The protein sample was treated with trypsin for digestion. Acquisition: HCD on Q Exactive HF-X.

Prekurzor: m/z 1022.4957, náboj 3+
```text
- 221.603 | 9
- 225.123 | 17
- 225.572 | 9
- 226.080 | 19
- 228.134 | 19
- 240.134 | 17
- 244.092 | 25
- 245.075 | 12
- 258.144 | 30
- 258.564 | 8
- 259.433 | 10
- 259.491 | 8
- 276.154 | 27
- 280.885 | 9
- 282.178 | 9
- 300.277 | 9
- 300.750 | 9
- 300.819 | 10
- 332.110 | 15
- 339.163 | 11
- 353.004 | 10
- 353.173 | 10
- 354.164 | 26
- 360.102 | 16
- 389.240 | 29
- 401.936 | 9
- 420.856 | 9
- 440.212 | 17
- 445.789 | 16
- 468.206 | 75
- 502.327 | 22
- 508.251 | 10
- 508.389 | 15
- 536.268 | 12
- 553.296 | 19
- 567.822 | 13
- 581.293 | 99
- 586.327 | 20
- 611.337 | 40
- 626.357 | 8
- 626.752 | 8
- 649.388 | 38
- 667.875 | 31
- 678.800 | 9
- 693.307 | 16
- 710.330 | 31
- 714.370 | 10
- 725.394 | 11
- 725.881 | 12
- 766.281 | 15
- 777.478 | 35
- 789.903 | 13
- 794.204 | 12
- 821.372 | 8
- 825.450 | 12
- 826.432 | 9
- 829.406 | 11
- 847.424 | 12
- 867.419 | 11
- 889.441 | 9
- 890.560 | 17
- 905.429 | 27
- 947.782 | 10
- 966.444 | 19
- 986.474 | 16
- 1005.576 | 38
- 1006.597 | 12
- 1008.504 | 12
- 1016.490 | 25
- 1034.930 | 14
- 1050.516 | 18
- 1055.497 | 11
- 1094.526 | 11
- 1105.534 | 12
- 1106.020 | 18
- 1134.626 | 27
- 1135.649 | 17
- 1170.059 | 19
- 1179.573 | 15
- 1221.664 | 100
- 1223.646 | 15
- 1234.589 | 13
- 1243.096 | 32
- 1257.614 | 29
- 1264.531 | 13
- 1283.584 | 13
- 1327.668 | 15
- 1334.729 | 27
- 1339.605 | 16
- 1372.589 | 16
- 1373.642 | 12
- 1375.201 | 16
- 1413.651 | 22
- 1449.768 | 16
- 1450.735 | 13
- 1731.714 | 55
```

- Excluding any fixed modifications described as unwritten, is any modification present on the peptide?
  Yes, specifically cyclisation to pyroglutamate on the N-terminus.

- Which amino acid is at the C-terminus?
  K (lysine).

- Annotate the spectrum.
  225.123 is b2 | 226.080 is internal-EN-H2O | 228.134 is internal-NL | 244.092 is internal-EN | 245.075 is internal-DE | 258.144 is y2-H2O | 276.154 is y2 | 354.164 is b3 | 360.102 is internal-DDE | 389.240 is y3 | 440.212 is a4 | 445.789 is y7 2+ | 468.206 is b4 | 502.327 is y4 | 553.296 is a5 | 567.822 is y9 2+ | 581.293 is b5 | 611.337 is y10 2+ | 649.388 is y5 | 667.875 is y11 2+ | 693.307 is b6-NH3 | 710.330 is b6 | 725.394 is y12 2+ | 777.478 is y6 | 789.903 is y13 2+ | 821.372 is b7-NH3 | 847.424 is y14 2+ | 890.560 is y7 | 947.782 is y23 3+ | 966.444 is b8 | 986.474 is y16 2+ | 1005.576 is y8 | 1016.490 is precursor-H2O 3+ | 1050.516 is y17 2+ | 1094.526 is b9 | 1105.534 is y18-H2O 2+ | 1106.020 is y18-NH3 2+ | 1134.626 is y9 | 1170.059 is y19-NH3 2+ | 1221.664 is y10 | 1234.589 is y20-NH3 2+ | 1243.096 is y20 2+ | 1257.614 is b10 | 1334.729 is y11 | 1449.768 is y12 | 1731.714 is b14

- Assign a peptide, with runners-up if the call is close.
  {"(pyro)-QLENLEQQKYDDEDISEDIKFLLEK": "secure"}